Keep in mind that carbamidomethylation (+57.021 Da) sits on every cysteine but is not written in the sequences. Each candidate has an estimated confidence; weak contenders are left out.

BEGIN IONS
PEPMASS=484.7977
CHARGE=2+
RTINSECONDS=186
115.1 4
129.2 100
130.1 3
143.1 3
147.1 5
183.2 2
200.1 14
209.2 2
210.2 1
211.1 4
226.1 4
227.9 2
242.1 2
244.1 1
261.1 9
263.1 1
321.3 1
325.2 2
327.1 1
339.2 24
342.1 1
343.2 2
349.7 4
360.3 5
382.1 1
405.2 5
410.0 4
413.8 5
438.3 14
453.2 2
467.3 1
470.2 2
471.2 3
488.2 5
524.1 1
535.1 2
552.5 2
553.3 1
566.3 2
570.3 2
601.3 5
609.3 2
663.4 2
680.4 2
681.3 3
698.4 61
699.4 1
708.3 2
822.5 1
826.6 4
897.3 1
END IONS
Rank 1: AAKPLQVNK
Est. probability: 99%
Also possible: none in contention
Theoretical neutral mass: 967.5815 Da
Bonds covered: 7 of 8
Measured neutral mass: 967.581 Da
Interpreted peaks: 115.1 -> a2+ | 129.2 -> y1-H2O+ | 143.1 -> b2+ | 147.1 -> y1+ | 261.1 -> y2+ | 349.7 -> y6++ | 360.3 -> y3+ | 413.8 -> y7++ | 471.2 -> y4-NH3+ | 488.2 -> y4+ | 601.3 -> y5+ | 609.3 -> b6+ | 698.4 -> y6+ | 699.4 -> y6+ 13C | 708.3 -> b7+ | 826.6 -> y7+

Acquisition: For digestion, trypsin was used. The measurements were made on Orbitrap Fusion Lumos. Fragments were measured at unit resolution, so match them within 0.5 m/z.